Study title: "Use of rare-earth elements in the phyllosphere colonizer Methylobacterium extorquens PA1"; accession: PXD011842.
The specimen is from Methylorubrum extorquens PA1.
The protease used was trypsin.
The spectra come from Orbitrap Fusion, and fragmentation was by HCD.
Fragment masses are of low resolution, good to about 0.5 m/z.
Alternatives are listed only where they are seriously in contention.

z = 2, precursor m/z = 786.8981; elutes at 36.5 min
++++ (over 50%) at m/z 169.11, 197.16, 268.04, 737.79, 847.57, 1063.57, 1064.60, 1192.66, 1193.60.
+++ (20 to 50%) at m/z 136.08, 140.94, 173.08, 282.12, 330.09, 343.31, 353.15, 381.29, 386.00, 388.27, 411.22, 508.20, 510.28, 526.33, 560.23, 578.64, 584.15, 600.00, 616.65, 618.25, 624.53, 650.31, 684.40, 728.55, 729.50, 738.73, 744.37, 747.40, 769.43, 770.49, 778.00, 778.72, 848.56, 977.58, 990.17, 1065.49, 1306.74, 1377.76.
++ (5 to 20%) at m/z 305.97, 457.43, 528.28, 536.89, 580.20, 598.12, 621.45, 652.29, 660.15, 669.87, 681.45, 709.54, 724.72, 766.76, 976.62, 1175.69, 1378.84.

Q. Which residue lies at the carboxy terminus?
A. It is arginine (R).

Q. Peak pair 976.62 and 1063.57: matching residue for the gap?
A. The residue matching the gap of 86.95 is serine (S), residue mass 87.03.

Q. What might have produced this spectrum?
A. VPAIESETQTEAAAR 0.99

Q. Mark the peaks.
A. {"737.79": "y14 2+", "1192.66": "y11", "1193.60": "y11 isotope", "1063.57": "y10", "169.11": "a2", "197.16": "b2", "1064.60": "y10 isotope", "268.04": "b3", "847.57": "y8", "618.25": "y6", "728.55": "y14-H2O 2+ or y7-H2O", "778.00": "precursor-H2O 2+", "388.27": "y4", "510.28": "b5", "848.56": "y8 isotope", "381.29": "b4", "976.62": "y9"}